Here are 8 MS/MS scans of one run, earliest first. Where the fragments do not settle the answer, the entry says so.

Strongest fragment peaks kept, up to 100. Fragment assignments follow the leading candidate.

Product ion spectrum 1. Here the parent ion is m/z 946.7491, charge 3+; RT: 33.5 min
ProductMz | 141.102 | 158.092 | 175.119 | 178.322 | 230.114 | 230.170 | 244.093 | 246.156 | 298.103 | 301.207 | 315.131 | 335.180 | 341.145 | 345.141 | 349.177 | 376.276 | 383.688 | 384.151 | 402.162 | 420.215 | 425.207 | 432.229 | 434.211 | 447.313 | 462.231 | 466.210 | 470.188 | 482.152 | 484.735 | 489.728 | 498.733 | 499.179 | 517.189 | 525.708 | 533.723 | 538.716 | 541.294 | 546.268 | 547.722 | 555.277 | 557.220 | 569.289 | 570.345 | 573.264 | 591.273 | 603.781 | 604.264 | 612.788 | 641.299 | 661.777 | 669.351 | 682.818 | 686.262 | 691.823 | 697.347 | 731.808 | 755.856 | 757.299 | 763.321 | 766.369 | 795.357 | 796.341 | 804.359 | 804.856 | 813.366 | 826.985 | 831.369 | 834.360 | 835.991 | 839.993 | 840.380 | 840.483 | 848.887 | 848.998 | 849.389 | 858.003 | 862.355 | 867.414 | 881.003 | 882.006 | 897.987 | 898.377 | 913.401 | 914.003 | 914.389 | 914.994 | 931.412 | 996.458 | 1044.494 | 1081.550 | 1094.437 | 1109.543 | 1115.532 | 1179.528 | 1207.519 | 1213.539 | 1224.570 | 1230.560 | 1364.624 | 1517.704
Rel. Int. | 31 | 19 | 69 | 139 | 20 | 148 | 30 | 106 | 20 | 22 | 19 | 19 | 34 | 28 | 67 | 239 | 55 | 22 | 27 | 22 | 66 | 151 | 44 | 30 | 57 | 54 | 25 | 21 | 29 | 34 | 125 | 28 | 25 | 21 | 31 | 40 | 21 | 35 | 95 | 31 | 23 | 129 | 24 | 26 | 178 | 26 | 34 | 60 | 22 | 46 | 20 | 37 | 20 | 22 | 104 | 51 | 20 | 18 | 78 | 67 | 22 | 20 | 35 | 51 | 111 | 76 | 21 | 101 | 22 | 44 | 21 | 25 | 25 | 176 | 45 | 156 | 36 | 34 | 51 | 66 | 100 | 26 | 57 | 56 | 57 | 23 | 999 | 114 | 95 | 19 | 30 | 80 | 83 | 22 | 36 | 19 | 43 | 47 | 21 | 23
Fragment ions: 175.119 = y1, 246.156 = y2, 462.231 = y4, 591.273 = y5, 763.321 = y7, 834.360 = y8, 931.412 = y9, 466.210 = y9++, 1044.494 = y10, 1115.532 = y11, 1230.560 = y12, 432.229 = b2, 569.289 = b3, 697.347 = b4, 349.177 = b4++, 1094.437 = b7, 547.722 = b7++, 1207.519 = b8, 604.264 = b8++, 661.777 = b9++, 862.355 = b13++, 158.092 = y1-NH3, 573.264 = y5-H2O, 345.141 = y6-NH3++, 913.401 = y9-H2O, 914.389 = y9-NH3, 1213.539 = y12-NH3, 766.369 = b5-H3PO4, 383.688 = b5-H3PO4++, 867.414 = b6-H3PO4, 434.211 = b6-H3PO4++, 996.458 = b7-H3PO4, 498.733 = b7-H3PO4++, 538.716 = b7-H2O++, 1109.543 = b8-H3PO4, 555.277 = b8-H3PO4++, 1224.570 = b9-H3PO4, 612.788 = b9-H3PO4++, 641.299 = b10-H3PO4++, 691.823 = b11-H3PO4++, 731.808 = b11-H2O++, 755.856 = b12-H3PO4++, 813.366 = b13-H3PO4++, 848.887 = b14-H3PO4++, 541.294 = a3, 669.351 = a4, 1179.528 = a8, 230.114 = int TQ, 244.093 = int QD, 315.131 = int QDA, 341.145 = int PAGD, 402.162 = int DGTQ, 470.188 = int PAGDE, 557.220 = int PAGDES, 230.170 = cleaved tag, 849.389 = b14-H3PO4++ M+1
Proposed sequence: (+229.16)-SDHQS(+79.97)TELDGTQDAIPAGDESEAR (98%)
Calculated mass: 2837.2192 Da
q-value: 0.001
Residues the ladder does not order: S1-D2, S5-E7, G10-Q12, G18-D19, S21-E22

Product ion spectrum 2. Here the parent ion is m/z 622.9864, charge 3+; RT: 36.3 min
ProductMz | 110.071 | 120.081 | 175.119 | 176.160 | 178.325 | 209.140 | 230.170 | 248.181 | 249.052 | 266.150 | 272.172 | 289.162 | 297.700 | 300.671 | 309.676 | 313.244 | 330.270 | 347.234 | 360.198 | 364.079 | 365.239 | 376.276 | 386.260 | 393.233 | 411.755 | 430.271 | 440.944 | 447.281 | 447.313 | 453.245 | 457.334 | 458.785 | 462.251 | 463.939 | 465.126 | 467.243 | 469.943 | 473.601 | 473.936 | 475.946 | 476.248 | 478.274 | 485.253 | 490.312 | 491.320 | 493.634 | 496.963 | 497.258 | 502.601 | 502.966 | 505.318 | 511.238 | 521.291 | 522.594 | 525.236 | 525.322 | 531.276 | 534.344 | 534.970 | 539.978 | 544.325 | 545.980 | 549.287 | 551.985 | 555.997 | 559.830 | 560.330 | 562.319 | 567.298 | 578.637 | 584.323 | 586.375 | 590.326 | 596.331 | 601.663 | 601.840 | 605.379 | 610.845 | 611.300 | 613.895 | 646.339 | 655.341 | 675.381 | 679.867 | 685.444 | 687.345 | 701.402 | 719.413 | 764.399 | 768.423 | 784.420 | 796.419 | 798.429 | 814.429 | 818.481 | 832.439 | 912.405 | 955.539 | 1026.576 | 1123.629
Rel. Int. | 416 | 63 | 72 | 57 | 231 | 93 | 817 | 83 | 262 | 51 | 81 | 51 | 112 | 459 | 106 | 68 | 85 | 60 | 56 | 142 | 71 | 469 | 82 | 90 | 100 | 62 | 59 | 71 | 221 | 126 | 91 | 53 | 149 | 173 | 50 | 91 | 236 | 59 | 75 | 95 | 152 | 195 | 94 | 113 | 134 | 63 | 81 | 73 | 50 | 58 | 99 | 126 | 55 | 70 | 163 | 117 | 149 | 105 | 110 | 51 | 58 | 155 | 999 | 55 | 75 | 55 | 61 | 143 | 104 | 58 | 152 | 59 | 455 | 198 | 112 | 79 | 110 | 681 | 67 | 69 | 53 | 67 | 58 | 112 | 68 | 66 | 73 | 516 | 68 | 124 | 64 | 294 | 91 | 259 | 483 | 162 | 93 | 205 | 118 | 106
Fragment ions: 719.413 = y4, 818.481 = y5, 955.539 = y6, 478.274 = y6++, 1026.576 = y7, 1123.629 = y8, 562.319 = y8++, 610.845 = y9++, 393.233 = b1, 912.405 = b6, 525.236 = b7++, 701.402 = y4-H2O, 601.840 = y9-H2O++, 462.251 = b2-H2O, 549.287 = b3-H3PO4, 646.339 = b4-H3PO4, 814.429 = b6-H3PO4, 476.248 = b7-H3PO4++, 365.239 = a1, 590.326 = prec-H3PO4+++, 266.150 = int PPA, 586.375 = int K(+229.16)VE, 685.444 = int VK(+229.16)VE, 110.071 = imm. H, 230.170 = cleaved tag
Proposed sequence: (+229.16)-YSS(+79.97)PPAHVK(+229.16)VED (60%); alternatively (+229.16)-YS(+79.97)SPPAHVK(+229.16)VED (40%)
These differ only in where the modification sits.

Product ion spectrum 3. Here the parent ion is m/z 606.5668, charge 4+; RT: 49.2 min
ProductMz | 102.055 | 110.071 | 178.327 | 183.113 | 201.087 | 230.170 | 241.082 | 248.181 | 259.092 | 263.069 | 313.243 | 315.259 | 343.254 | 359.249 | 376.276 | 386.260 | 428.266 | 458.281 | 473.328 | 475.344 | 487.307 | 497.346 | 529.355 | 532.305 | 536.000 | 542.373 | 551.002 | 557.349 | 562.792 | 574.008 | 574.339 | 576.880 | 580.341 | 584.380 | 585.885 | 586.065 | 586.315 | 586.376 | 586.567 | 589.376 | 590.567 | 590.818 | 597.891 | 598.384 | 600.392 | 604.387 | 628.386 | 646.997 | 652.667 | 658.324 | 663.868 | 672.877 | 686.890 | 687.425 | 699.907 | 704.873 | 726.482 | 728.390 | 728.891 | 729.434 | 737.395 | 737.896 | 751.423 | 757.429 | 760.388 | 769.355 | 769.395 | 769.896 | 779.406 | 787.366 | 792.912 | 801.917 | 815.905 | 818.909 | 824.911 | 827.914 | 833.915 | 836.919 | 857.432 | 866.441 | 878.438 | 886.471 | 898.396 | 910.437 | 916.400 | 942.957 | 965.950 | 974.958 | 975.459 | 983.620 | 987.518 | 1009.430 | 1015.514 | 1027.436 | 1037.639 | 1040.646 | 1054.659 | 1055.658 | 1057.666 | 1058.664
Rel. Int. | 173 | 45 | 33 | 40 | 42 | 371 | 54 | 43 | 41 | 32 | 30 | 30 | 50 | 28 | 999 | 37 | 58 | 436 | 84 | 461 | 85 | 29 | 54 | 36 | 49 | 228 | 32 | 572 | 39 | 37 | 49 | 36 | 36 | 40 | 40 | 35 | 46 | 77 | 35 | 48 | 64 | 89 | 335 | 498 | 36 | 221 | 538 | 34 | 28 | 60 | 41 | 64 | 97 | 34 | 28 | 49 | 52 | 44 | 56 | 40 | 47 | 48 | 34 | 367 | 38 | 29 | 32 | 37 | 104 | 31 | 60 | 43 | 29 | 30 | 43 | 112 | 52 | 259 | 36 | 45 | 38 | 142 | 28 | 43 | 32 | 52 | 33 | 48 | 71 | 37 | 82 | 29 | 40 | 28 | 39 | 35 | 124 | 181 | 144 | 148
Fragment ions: 376.276 = y1, 475.344 = y2, 604.387 = y3, 704.873 = y7++, 769.395 = y8++, 833.915 = y9++, 343.254 = b1, 458.281 = b2, 557.349 = b3, 628.386 = b4, 757.429 = b5, 886.471 = b6, 1015.514 = b7, 686.890 = b8++, 910.437 = b11++, 974.958 = b12++, 359.249 = y1-NH3, 586.376 = y3-H2O, 760.388 = y8-H2O++, 824.911 = y9-H2O++, 965.950 = b12-H2O++, 315.259 = a1, 529.355 = a3, 600.392 = a4, 729.434 = a5, 987.518 = a7, 201.087 = int AE, 241.082 = int EE-H2O, 259.092 = int EE, 487.307 = int EK(+229.16), 102.055 = imm. E, 230.170 = cleaved tag, 769.896 = y8++ M+1, 975.459 = b12++ M+1
Proposed sequence: (+229.16)-IDVAEEEK(+229.16)YDMEVK(+229.16) with a potassium ion in place of a proton (+37.956 Da); the site is not settled (90%)

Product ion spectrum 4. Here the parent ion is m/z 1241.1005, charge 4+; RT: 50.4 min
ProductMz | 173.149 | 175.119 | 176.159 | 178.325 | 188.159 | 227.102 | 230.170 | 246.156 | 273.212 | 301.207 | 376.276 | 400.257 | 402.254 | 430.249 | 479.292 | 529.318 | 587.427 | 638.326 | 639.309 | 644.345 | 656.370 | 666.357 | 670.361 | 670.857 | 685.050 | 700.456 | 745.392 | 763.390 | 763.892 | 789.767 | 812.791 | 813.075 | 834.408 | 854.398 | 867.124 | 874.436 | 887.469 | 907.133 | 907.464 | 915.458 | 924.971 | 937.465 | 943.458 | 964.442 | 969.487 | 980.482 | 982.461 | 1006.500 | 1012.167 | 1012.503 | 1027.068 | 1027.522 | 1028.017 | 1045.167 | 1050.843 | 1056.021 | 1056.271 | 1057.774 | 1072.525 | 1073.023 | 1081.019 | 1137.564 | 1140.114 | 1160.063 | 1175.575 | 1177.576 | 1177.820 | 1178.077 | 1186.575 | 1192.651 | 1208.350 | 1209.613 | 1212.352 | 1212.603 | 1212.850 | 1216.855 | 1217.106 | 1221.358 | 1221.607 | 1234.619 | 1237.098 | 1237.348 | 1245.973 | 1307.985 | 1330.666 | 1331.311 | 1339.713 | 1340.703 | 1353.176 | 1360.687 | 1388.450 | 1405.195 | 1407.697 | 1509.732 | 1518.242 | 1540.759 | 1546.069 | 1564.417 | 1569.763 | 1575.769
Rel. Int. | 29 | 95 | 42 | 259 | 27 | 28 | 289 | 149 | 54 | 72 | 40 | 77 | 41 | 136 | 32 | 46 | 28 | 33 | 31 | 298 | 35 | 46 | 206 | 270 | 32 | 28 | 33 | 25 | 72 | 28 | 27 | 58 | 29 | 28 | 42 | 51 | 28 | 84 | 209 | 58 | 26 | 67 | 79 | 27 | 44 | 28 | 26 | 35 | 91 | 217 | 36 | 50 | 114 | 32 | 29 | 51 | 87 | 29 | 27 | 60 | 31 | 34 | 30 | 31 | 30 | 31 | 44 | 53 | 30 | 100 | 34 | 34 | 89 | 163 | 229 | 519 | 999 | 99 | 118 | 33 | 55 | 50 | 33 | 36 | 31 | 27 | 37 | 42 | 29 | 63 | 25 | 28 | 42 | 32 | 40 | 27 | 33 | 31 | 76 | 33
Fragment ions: 175.119 = y1, 246.156 = y2, 638.326 = y5, 854.398 = y7, 982.461 = y8, 1339.713 = y9, 670.361 = y9++, 763.390 = y11++, 1027.522 = y17++, 907.133 = y23+++, 301.207 = b1, 430.249 = b2, 529.318 = b3, 644.345 = b4, 745.392 = b5, 874.436 = b6, 964.442 = b13++, 943.458 = b7-H3PO4, 915.458 = b13-H3PO4++, 1072.525 = b16-H3PO4++, 1405.195 = b22-H3PO4++, 273.212 = a1, 402.254 = a2, 666.357 = int PRPSLD, 230.170 = cleaved tag, 670.857 = y9++ M+1, 763.892 = y11++ M+1, 907.464 = y23+++ M+1, 1028.017 = y17++ M+1, 1073.023 = b16-H3PO4++ M+1
Proposed sequence: (+229.16)-AEVDTES(+79.97)GEK(+229.16)VEDQGEPRPSLDAGSAIEAN(+0.98)K(+229.16)QSEYTQAR at M+1 (90%)
Calculated mass: 4959.3867 Da
Residues the ladder does not order: S7-D13, Q14-E16, P17-D22, A23-E28, A29-N30, S33-E34, Y35-Q37

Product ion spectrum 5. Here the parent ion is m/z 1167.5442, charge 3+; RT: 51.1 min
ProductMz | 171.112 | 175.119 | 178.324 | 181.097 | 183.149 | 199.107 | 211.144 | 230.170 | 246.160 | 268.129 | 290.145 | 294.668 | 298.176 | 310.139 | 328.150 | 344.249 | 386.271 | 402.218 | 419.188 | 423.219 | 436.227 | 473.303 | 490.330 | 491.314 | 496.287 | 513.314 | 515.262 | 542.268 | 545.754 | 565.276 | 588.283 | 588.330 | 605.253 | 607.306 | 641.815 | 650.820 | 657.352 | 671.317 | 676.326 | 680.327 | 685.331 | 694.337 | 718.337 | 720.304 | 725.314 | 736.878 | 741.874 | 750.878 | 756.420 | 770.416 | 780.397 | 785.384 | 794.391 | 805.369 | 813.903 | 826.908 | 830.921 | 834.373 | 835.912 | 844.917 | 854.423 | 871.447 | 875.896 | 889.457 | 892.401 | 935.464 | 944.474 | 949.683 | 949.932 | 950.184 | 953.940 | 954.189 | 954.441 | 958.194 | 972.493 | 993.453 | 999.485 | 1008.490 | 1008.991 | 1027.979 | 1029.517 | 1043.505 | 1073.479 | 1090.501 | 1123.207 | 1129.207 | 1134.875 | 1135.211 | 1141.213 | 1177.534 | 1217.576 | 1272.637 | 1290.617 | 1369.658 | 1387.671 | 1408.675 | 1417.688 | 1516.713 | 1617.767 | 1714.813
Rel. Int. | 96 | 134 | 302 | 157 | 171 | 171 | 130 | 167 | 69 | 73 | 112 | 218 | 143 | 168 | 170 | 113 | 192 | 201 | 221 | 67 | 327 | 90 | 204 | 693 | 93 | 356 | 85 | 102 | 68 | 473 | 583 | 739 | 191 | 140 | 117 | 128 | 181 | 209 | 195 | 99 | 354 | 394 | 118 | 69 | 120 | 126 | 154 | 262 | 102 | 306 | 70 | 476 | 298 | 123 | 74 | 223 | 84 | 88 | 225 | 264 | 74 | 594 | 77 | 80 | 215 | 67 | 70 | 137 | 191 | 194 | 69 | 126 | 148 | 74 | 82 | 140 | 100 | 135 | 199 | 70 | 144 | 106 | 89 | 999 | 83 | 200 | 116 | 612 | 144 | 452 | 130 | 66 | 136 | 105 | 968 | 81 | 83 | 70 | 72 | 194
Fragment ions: 175.119 = y1, 513.314 = y4, 770.416 = y6, 1043.505 = y9, 1217.576 = y11, 1417.688 = y13, 402.218 = b2, 588.283 = b4, 423.219 = b6++, 720.304 = b11++, 496.287 = y4-NH3, 671.317 = b5-H2O, 565.276 = b9-H3PO4++, 605.253 = b9-H2O++, 230.170 = cleaved tag
Proposed sequence: (+229.16)-GDADTRTNS(+79.97)PDLDSQSLSLSSGTDQEPLQR at M+1 (85%)
Calculated mass: 3498.5950 Da
Residues the ladder does not order: G1-D2, A3-D4, T5-R6, T7-D11, L12-L17, S18-L19, G22-D24, Q25-E26, P27-Q29

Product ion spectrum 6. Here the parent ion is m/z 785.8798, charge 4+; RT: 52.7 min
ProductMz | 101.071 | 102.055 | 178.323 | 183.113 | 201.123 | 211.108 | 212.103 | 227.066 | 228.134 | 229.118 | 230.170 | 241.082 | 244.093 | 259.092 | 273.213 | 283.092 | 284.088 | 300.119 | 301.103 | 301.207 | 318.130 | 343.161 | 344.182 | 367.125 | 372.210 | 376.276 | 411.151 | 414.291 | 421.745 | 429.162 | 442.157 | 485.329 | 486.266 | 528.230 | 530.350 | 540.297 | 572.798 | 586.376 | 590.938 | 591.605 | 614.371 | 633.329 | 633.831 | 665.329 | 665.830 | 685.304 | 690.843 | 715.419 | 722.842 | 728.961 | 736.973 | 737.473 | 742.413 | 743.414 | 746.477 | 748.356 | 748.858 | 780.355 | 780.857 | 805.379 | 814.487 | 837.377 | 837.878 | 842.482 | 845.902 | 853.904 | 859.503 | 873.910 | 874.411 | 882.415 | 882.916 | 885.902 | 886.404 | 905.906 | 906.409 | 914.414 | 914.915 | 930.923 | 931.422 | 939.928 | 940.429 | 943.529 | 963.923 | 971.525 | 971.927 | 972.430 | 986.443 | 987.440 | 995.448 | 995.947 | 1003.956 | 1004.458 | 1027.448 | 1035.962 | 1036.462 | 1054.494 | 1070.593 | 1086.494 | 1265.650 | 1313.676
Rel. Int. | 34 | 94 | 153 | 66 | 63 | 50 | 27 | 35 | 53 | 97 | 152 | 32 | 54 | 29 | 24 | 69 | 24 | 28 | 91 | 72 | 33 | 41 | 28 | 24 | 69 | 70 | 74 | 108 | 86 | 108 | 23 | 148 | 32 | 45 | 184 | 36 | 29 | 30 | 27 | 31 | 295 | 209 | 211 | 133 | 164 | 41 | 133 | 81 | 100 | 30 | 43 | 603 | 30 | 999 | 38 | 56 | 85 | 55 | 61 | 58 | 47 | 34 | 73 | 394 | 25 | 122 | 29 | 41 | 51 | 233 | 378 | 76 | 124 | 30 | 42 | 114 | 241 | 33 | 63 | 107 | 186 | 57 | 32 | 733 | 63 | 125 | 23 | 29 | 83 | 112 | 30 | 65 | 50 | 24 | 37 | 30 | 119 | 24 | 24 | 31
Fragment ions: 376.276 = y1, 530.350 = y3, 665.329 = y9++, 722.842 = y10++, 780.355 = y11++, 837.377 = y12++, 885.902 = y13++, 590.938 = y13+++, 914.414 = y14++, 971.927 = y15++, 1035.962 = y16++, 301.207 = b1, 414.291 = b2, 485.329 = b3, 614.371 = b4, 743.414 = b5, 842.482 = b6, 971.525 = b7, 1070.593 = b8, 1313.676 = b10, 1265.650 = y9-CH4SO, 633.329 = y9-CH4SO++, 690.843 = y10-CH4SO++, 748.356 = y11-CH4SO++, 805.379 = y12-CH4SO++, 853.904 = y13-CH4SO++, 882.415 = y14-CH4SO++, 905.906 = y14-NH3++, 939.928 = y15-CH4SO++, 1003.956 = y16-CH4SO++, 1027.448 = y16-NH3++, 273.213 = a1, 586.376 = a4, 715.419 = a5, 814.487 = a6, 943.529 = a7, 343.161 = int VQD, 442.157 = int PNDD, 101.071 = imm. Q, 102.055 = imm. E, 230.170 = cleaved tag, 633.831 = y9-CH4SO++ M+1, 665.830 = y9++ M+1, 748.858 = y11-CH4SO++ M+1, 780.857 = y11++ M+1, 882.916 = y14-CH4SO++ M+1, 886.404 = y13++ M+1, 906.409 = y14-NH3++ M+1, 914.915 = y14++ M+1, 940.429 = y15-CH4SO++ M+1, 972.430 = y15++ M+1, 1004.458 = y16-CH4SO++ M+1, 1036.462 = y16++ M+1
Proposed sequence: (+229.16)-ALAEEVEVQDGPNDDGEM(+15.99)FM(+31.99)RPGK(+229.16) (85%)
Calculated mass: 3139.4844 Da
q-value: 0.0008
Residues the ladder does not order: G16-R21, P22-G23

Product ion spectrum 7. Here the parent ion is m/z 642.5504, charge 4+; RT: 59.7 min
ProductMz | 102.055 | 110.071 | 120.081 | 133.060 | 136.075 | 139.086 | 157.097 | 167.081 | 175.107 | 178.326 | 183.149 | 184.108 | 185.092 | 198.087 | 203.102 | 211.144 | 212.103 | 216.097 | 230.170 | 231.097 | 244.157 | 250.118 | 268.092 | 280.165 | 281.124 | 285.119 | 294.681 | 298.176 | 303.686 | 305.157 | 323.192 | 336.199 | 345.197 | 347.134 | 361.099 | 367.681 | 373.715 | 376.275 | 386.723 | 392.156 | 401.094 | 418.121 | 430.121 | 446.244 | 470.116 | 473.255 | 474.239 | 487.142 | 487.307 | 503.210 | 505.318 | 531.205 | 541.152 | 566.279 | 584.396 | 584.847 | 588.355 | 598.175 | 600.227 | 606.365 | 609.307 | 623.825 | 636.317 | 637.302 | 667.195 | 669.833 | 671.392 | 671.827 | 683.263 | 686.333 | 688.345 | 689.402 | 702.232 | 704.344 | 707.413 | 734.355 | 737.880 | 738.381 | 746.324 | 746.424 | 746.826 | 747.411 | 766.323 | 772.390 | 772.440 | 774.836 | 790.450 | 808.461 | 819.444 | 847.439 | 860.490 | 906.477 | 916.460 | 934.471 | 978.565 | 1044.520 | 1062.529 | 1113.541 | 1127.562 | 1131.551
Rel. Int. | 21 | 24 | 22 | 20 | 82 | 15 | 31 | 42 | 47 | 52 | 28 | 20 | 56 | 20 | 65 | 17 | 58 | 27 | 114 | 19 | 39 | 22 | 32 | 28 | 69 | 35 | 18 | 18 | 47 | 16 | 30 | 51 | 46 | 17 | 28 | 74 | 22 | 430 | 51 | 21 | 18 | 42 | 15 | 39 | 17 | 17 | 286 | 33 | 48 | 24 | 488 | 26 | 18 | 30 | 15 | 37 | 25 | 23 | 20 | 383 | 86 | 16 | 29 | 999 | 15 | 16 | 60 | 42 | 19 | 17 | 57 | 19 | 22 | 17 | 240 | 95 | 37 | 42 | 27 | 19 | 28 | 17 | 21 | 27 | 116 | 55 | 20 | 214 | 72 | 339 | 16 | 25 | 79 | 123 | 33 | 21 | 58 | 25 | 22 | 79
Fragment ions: 376.275 = y1, 505.318 = y2, 606.365 = y3, 303.686 = y3++, 707.413 = y4, 808.461 = y5, 978.565 = y7, 1127.562 = y8, 669.833 = y10++, 345.197 = b1, 474.239 = b2, 637.302 = b3, 734.355 = b4, 847.439 = b5, 487.307 = y2-H2O, 244.157 = y2-H2O++, 588.355 = y3-H2O, 294.681 = y3-H2O++, 689.402 = y4-H2O, 790.450 = y5-H2O, 704.344 = y11-H2O++, 916.460 = b6-H3PO4, 1044.520 = b7-H3PO4, 1131.551 = b8-H3PO4, 446.244 = a2, 609.307 = a3, 819.444 = a5, 157.097 = int SP-CO, 167.081 = int SP-H2O, 175.107 = int TT-CO, 183.149 = int PL-CO, 184.108 = int PN-CO, 185.092 = int SP, 198.087 = int QS-H2O, 203.102 = int TT, 211.144 = int PL, 212.103 = int PN, 216.097 = int QS, 231.097 = int TE, 361.099 = int PNC(+45.99), 418.121 = int PNC(+45.99)G, 531.205 = int PNC(+45.99)GI, 102.055 = imm. E, 136.075 = imm. Y, 230.170 = cleaved tag
Proposed sequence: (+229.16)-N(+0.98)EYPLS(+79.97)QSPNC(+45.99)GITTTEK(+229.16) (90%)
Calculated mass: 2566.1738 Da
Residues the ladder does not order: S6-S8, P9-N10, G12-I13

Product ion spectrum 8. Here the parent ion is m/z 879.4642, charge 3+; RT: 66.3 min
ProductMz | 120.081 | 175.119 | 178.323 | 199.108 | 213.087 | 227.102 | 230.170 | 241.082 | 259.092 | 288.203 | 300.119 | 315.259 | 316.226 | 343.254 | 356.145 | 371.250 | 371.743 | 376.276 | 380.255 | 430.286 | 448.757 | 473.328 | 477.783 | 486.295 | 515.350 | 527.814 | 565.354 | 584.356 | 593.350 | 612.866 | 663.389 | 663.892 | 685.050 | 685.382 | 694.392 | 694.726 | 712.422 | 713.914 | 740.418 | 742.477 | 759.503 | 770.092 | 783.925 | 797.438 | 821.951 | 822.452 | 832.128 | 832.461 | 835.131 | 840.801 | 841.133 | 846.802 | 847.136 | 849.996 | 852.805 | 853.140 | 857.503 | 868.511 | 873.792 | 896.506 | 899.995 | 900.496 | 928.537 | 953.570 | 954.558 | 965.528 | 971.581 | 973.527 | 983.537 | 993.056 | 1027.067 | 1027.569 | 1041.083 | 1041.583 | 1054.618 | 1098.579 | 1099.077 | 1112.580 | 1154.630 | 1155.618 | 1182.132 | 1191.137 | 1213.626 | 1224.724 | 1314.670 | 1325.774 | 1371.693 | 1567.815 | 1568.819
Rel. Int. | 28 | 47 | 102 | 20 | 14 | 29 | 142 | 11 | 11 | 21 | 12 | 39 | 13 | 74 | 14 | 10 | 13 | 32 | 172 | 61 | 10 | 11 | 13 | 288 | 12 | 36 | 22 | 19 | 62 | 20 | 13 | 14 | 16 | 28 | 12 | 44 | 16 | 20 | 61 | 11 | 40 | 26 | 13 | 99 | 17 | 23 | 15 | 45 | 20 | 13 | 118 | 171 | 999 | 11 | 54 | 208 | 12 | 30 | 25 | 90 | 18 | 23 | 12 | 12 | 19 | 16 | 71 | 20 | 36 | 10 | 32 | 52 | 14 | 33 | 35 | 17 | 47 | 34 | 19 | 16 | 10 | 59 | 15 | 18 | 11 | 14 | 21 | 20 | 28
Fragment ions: 175.119 = y1, 316.226 = y3++, 759.503 = y4, 380.255 = y4++, 971.581 = y6, 486.295 = y6++, 343.254 = b1, 430.286 = b2, 593.350 = b3, 740.418 = b4, 797.438 = b5, 896.506 = b6, 983.537 = b7, 1112.580 = b8, 1213.626 = b9, 1314.670 = b10, 1371.693 = b11, 515.350 = y2-NH3, 742.477 = y4-NH3, 371.743 = y4-NH3++, 857.503 = y5-NH3, 953.570 = y6-H2O, 954.558 = y6-NH3, 477.783 = y6-NH3++, 1054.618 = y7-H3PO4, 527.814 = y7-H3PO4++, 584.356 = y8-H3PO4++, 1224.724 = y9-H3PO4, 612.866 = y9-H3PO4++, 1325.774 = y10-H3PO4, 663.389 = y10-H3PO4++, 713.914 = y11-H3PO4++, 821.951 = y13-H3PO4++, 899.995 = y15-H3PO4++, 973.527 = y16-H3PO4++, 1098.579 = y18-H3PO4++, 965.528 = b7-H2O, 1567.815 = b13-H3PO4, 315.259 = a1, 565.354 = a3, 712.422 = a4, 868.511 = a6, 846.802 = prec-H3PO4+++, 873.792 = prec-NH3+++, 213.087 = int PD, 120.081 = imm. F, 230.170 = cleaved tag, 663.892 = y10-H3PO4++ M+1, 822.452 = y13-H3PO4++ M+1, 900.496 = y15-H3PO4++ M+1, 1568.819 = b13-H3PO4 M+1
Proposed sequence: (+229.16)-LSYFGVSETTGLT(+79.97)PDQVK(+229.16)R (99%)
Calculated mass: 2635.3664 Da
Residues the ladder does not order: L12-T13, P14-D15, V17-K18

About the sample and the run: The sample was prepared from Mus musculus. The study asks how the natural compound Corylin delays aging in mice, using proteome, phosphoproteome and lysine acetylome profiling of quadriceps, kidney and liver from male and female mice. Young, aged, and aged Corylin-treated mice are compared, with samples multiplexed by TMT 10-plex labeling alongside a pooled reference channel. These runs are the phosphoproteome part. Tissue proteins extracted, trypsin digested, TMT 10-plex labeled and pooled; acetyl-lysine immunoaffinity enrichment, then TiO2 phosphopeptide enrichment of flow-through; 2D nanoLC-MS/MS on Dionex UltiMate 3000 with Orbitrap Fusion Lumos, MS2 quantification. Recorded for this sample: strain: C57BL/6J; material: quadriceps muscle; extract: TiO2 phosphopeptide enrichment (acetyl-lysine flow-through); sex: male; mixed groups: young, aged, aged + Corylin, pooled reference. Enzyme: trypsin. The mass spectrometer was Orbitrap Fusion Lumos.